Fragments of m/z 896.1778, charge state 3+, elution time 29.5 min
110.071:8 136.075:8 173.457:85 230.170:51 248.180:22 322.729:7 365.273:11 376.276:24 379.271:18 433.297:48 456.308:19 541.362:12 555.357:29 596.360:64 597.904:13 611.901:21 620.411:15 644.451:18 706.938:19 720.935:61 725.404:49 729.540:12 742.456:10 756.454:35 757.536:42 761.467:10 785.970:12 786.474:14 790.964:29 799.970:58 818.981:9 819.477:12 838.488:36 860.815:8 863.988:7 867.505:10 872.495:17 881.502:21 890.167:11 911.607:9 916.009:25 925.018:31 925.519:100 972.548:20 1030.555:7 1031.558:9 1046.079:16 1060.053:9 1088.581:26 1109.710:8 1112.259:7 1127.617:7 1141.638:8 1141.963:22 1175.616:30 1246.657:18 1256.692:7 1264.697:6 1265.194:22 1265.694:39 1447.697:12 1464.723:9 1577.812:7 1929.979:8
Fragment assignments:
  376.28 y1
  433.30 y2
  596.36 y3
  725.40 y4
  838.49 y5
  925.52 y6
  1088.58 y7
  1175.62 y8
  1246.66 y9
  1464.72 y10
  1577.81 y11
  1929.98 y15
  644.45 b2
  322.73 b2^2+
  757.54 b3
  379.27 b3^2+
  911.61 b5
  456.31 b5^2+
  1109.71 b7
  555.36 b7^2+
  611.90 b8^2+
  720.94 b9^2+
  756.45 b10^2+
  799.97 b11^2+
  881.50 b12^2+
  925.02 b13^2+
  1046.08 b15^2+
  1127.62 b16^2+
  1447.70 y10-NH3
  790.96 b11-H2O^2+
  872.50 b12-H2O^2+
  916.01 b13-H2O^2+
  972.55 b14-H2O^2+
  729.54 a3
  890.17 precursor-H2O^3+
  136.08 imm(Y)
  230.17 cleaved tag
Likeliest peptide: [TMT6plex]-GK[TMT6plex]LPGPTLW[Dioxidation]ASYSLEYGK[TMT6plex] - good, 90%
Calculated mass: 2685.4986 Da
Intensity explained: 71%
Bond coverage: 14 of 17
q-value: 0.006
From protein: Adenine phosphoribosyltransferase (APRT, P07741)
Position in protein: 90-107

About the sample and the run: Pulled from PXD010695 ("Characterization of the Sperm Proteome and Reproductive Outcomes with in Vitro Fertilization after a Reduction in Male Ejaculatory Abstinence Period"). Species: Homo sapiens. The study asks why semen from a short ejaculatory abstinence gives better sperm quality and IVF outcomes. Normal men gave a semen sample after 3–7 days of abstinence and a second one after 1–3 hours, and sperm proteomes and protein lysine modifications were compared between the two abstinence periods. Sample details: material: sperm from semen; clinical group: normal. The peptides come from proteins digested with trypsin. Run on Orbitrap Fusion, fragmented with HCD.